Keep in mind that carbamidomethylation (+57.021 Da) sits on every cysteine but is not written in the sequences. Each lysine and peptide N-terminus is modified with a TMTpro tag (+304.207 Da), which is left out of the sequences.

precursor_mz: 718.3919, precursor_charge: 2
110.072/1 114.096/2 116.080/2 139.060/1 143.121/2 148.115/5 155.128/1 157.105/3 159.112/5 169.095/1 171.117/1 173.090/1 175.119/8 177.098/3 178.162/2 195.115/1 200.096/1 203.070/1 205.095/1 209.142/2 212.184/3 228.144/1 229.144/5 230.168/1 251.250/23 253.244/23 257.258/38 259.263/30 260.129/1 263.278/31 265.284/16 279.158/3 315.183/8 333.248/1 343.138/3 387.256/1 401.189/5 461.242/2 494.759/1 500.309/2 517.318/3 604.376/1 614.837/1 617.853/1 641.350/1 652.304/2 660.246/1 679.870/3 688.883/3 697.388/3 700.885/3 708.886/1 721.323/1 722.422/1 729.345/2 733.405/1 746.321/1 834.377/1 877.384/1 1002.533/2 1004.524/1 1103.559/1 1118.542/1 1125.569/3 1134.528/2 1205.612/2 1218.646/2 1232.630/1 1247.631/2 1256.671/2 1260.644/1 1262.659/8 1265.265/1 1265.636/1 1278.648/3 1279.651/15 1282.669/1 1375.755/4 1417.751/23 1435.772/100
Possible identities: {"EVAEADSVRR": "90%"}
Calculated monoisotopic mass: 1434.7751 Da
Precursor mass error: -4.1 ppm
Intensity explained: 3%
Bonds covered: 4 of 9
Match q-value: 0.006
Precursor neutral mass: 1434.769 Da
Order not shown by the fragments: V2-E4, A5-D6, S7-R9
Explained peaks: 175.119: y1, 517.318: y4, 1002.533: y9, 733.405: b4

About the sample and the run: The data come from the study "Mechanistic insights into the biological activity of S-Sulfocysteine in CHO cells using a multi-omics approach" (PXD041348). Sample from Cricetulus griseus. Sample details: run type: fraction series; strain: CHO-K1 GS; material: cells; extract: tryptic peptides, high pH reversed-phase fraction; fraction: fraction 1. Protease used: trypsin. Data acquired on timsTOF Pro.